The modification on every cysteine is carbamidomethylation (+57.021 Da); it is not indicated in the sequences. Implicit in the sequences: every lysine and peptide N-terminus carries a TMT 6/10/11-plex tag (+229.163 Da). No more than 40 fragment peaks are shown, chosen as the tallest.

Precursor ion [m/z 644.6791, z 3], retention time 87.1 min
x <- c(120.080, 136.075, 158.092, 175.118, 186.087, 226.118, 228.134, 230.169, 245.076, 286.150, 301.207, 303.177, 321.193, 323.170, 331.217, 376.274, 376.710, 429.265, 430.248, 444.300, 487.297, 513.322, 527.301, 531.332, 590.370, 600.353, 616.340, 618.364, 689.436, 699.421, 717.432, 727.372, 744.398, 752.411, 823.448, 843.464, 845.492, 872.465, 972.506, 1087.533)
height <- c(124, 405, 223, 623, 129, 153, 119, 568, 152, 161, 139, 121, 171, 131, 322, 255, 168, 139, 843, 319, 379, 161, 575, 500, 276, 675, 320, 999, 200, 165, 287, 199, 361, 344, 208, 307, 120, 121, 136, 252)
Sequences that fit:
#1 TLSSVQN[Deamidated]EVQEALQR [secure, 99%]
Modifications: deamidation on N7 | Chemical formula: C78[13C]4H139N22[15N]O30 | Monoisotopic mass: 1931.0163 Da | Precursor mass error: -0.4 ppm | From protein: Nucleoprotein TPR (TPR, P12270) | Location: 1039-1053 | Protein's organism: Homo sapiens | Neutral mass: 1931.015 Da | Order not shown by the fragments: A12-L13
Peak assignments: 158.092 is y1-NH3, 175.118 is y1, 228.134 is internal VQ, 230.169 is intact tag, 245.076 is internal N[Deamidated]E, 286.150 is y2-NH3, 303.177 is y2, 331.217 is b1, 444.300 is b2, 487.297 is y4, 513.322 is b3-H2O, 531.332 is b3, 590.370 is a4, 600.353 is b4-H2O, 616.340 is y5, 618.364 is b4, 689.436 is a5, 699.421 is b5-H2O, 717.432 is b5, 727.372 is y6-NH3, 744.398 is y6, 843.464 is y7, 845.492 is b6, 972.506 is y8, 1087.533 is y9

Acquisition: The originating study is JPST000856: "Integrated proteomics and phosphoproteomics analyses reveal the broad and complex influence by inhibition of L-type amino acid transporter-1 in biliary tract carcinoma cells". The sample originates from Homo sapiens. The sample: strain: KKU-213; material: biliary tract cancer cells; extract: whole proteome. The proteins had been digested by trypsin. Instrument used: Q Exactive.